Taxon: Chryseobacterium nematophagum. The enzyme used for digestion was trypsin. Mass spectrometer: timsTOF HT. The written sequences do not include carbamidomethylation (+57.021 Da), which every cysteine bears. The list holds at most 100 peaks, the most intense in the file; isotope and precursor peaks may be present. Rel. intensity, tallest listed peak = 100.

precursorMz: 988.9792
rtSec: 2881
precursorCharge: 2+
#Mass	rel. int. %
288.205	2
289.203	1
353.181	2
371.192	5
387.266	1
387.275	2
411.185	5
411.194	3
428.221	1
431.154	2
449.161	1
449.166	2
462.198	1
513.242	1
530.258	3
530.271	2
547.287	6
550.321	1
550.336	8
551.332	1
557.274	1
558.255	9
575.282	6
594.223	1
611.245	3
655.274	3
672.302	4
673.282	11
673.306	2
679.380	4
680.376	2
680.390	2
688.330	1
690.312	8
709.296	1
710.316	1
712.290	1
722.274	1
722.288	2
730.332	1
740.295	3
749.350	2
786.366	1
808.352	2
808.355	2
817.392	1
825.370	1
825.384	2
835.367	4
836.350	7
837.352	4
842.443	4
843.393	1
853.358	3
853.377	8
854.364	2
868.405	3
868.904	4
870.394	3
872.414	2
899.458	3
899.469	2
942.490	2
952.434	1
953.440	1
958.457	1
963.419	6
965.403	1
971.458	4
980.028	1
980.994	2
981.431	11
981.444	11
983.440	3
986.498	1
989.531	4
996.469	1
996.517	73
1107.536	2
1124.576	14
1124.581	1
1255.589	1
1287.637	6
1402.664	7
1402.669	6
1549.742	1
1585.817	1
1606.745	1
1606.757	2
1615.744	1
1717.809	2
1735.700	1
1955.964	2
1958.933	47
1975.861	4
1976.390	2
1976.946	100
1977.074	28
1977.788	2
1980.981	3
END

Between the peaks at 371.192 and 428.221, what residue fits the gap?
Difference 57.029, in line with glycine (G) (residue mass 57.021).

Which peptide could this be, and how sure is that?
QIEGFDYQPGYEYVLR (almost certain, 99%)

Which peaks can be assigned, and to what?
288.205 is y2, 353.181 is b3-H2O, 371.192 is b3, 387.275 is y3, 411.185 is b4-NH3, 428.221 is b4, 449.166 is internal-EGFD, 547.287 is a5, 550.336 is y4, 557.274 is b5-H2O, 558.255 is b5-NH3, 575.282 is b5, 672.302 is b6-H2O, 673.282 is b6-NH3, 673.306 is b6-H2O isotope, 679.380 is y5, 690.312 is b6, 825.384 is a7, 835.367 is b7-H2O, 836.350 is b7-NH3, 837.352 is b7-NH3 isotope, 842.443 is y6, 853.377 is b7, 868.405 is y14++, 868.904 is y14++ isotope, 899.458 is y7, 953.440 is a8, 963.419 is b8-H2O, 981.431 is b8, 996.517 is y8, 1107.536 is y9-NH3, 1124.576 is y9, 1287.637 is y10, 1402.664 is y11, 1549.742 is y12, 1606.757 is y13, 1717.809 is y14-H2O, 1976.946 is parent

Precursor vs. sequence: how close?
Theory gives m/z 988.9731; the error is then +6.2 ppm.

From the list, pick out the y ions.
y2, y3, y4, y5, y6, y7, y8, y9, y10, y11, y12, y13 and y14.

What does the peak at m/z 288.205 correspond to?
m/z 288.205: y2, the last 2 residues (LR), charge 1+.